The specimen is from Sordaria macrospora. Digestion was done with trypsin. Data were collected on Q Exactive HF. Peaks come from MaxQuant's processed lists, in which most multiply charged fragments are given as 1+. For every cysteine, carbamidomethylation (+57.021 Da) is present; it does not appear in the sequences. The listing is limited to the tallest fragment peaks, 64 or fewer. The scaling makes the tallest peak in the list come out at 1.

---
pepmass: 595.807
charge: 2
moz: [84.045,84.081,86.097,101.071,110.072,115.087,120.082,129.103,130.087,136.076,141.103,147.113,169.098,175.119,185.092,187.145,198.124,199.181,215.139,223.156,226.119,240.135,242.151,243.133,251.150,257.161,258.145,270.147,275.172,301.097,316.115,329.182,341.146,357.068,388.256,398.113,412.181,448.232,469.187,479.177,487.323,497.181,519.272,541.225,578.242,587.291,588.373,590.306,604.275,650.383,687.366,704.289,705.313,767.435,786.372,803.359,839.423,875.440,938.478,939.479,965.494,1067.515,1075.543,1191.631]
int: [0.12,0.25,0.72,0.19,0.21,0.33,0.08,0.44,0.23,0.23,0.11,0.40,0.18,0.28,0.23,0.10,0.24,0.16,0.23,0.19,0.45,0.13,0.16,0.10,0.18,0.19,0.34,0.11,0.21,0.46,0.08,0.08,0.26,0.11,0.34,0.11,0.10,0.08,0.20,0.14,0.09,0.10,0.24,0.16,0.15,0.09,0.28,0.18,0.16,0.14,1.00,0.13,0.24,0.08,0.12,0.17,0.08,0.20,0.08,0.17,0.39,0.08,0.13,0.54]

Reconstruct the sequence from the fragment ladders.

For precursor m/z 595.807 and charge 2+: neutral mass 1189.599 Da.

Start at 19.018 (water plus a proton) and follow the y series from the C-terminus:
y1 147.113: +128.095 = K
y2 275.172: +128.059 = Q
y3 388.256: +113.084 = L/I
y4 487.323: +99.067 = V
y5 650.383: +163.060 = Y
y? 965.494: +315.111 = a gap (could be E + W, in either order)
Subtracting the last y ion from MH+: 225.11 = a gap (could be P + Q, in either order)

We read the b series from the N-terminus, starting from a proton (1.007):
b2 226.119: +225.112 = a gap (could be P + Q, in either order)
b3 341.146: +115.027 = D
b4 412.181: +71.035 = A
b5 541.225: +129.044 = E
b6 704.289: +163.064 = Y
b7 803.359: +99.070 = V
From the final b ion to the whole peptide (MH+ minus water): 369.24 = unidentified residues

The steps fix [225.112]DAEYVLQK, where a mass stands for residues that they leave open. Read L as L or I.

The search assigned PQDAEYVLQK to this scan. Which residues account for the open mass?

225.112 Da is PQ, whose residues add up to 225.111.
Its calculated mass is 1189.598 Da, and the precursor gives 1189.599.

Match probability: 99%
Peak annotations: 86.097 (imm(L/I)), 226.119 (b_2), 129.103 (y_1-H2O), 147.113 (y_1), 965.494 (y_8), 258.145 (y_2-NH3), 388.256 (y_3), 341.146 (b_3), 84.081 (imm(K-NH3)), 198.124 (a_2), 130.087 (y_1-NH3), 136.076 (imm(Y)), 275.172 (y_2), 257.161 (y_2-H2O), 101.071 (imm(Q)), 803.359 (b_7), 541.225 (b_5), 479.177 (int DAEY), 650.383 (y_5), 1075.543 (y_9-H2O), 704.289 (b_6), 84.045 (imm(E-H2O)), 412.181 (b_4), 487.323 (y_4), 587.291 (p-NH3^2+), 316.115 (int DAE)